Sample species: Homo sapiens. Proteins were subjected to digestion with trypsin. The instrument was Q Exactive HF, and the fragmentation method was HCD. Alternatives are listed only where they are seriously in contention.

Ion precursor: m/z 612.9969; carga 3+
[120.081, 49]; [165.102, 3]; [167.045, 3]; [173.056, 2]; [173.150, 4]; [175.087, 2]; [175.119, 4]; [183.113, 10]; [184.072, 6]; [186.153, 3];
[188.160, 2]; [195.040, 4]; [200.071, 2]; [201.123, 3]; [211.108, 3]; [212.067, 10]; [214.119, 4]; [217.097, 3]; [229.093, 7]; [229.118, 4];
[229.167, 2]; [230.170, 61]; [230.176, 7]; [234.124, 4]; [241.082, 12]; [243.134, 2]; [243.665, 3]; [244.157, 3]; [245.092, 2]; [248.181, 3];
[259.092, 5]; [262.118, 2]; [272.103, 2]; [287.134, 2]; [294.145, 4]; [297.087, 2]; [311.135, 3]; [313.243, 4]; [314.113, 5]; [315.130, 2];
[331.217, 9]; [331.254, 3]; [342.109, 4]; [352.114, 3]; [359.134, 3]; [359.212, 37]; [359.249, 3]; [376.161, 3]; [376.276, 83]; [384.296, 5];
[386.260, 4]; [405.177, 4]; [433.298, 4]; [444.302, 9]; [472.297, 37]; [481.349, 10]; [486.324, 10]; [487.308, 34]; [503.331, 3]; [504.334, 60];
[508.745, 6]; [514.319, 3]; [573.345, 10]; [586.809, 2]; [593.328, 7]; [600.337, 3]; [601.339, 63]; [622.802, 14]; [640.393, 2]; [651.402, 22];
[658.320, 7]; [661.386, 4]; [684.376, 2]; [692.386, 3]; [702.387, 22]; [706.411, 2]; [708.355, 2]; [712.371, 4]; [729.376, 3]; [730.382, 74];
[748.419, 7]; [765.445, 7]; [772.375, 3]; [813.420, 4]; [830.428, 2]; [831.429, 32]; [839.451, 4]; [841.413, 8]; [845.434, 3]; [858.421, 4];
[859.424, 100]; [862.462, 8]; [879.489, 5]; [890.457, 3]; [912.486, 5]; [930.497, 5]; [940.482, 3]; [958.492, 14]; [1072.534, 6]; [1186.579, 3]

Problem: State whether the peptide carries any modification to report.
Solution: Yes, list a TMT 6/10/11-plex tag on the N-terminus and a TMT 6/10/11-plex tag on K11.

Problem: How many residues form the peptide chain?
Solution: Length: 11 residues.

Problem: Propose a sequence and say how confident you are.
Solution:
1. (+229.16)-ELEEEVNNFQK(+229.16) [confident, 99%]

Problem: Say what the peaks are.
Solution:
mz,ion
376.276,y1
504.334,y2
651.402,y3
765.445,y4
879.489,y5
359.212,b1
472.297,b2
601.339,b3
730.382,b4
859.424,b5
958.492,b6
1072.534,b7
1186.579,b8
359.249,y1-NH3
486.324,y2-H2O
487.308,y2-NH3
244.157,y2-NH3++
748.419,y4-NH3
862.462,y5-NH3
712.371,b4-H2O
841.413,b5-H2O
940.482,b6-H2O
331.217,a1
444.302,a2
573.345,a3
702.387,a4
831.429,a5
930.497,a6
201.123,int. EV-CO
211.108,int. EV-H2O
214.119,int. VN
229.093,int. NN
229.118,int. EV
234.124,int. NF-CO
241.082,int. EE-H2O
243.134,int. LE
259.092,int. EE
262.118,int. NF
376.161,int. NNF
120.081,immonium F
230.170,intact tag

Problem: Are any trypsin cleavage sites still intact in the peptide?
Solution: There are none.

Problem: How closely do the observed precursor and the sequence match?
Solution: Calc. m/z 612.9963, error +1.0 ppm.

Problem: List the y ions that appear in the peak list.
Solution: y1, y2, y3, y4 and y5.

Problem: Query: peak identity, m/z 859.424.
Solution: Peak at m/z 859.424, assigned b5: the first 5 residues (ELEEE), charge 1+.